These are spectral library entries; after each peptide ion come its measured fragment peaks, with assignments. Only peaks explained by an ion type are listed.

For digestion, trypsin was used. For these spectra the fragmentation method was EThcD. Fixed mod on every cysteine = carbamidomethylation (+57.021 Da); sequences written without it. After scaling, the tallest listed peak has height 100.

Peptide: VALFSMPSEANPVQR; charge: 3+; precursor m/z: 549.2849
499.257 53% y9++, 499.299 40% y4, 543.280 24% prec-H2O+++
543.610 91% prec-NH3+++, 613.342 30% y5, 649.338 38% b6
668.361 28% z6, 850.451 38% c8, 1112.527 36% z10
1488.753 100% c14
Confidence in the match: firm

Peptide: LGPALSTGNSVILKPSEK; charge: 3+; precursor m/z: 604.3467
260.136 17% z2, 347.168 8% z3, 348.176 19% z3+H
547.645 19% y16+++, 556.345 58% c6, 572.316 56% z5
657.392 46% c7, 680.379 14% y13++, 685.400 22% z6
714.414 39% c8, 764.428 66% z15++, 798.483 12% z7
828.457 63% c9, 841.475 100% c17++, 915.489 41% c10
984.584 57% z9, 1000.603 8% y9, 1014.556 13% c11
1098.627 37% z10, 1127.641 26% c12, 1155.648 35% z11
1171.667 15% y11, 1240.724 60% c13, 1256.696 49% z12
1464.864 15% c15-H, 1465.870 32% c15, 1552.903 35% c16
1681.940 9% c17, 1682.935 18% z17+H
Confidence in the match: firm

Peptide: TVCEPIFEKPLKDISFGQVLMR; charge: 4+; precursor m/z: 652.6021
630.350 47% z5, 717.358 48% c6, 730.401 83% c12++
803.089 49% y20+++, 808.458 93% z14++, 808.959 100% z14++ 13C
844.458 69% c14++, 872.980 47% z15++, 887.973 55% c15++
946.516 44% z16++, 990.016 73% c17++, 993.469 86% c8
1103.579 42% c19++, 1116.103 43% z19++, 1149.583 45% z10
1160.123 54% c20++
Confidence in the match: good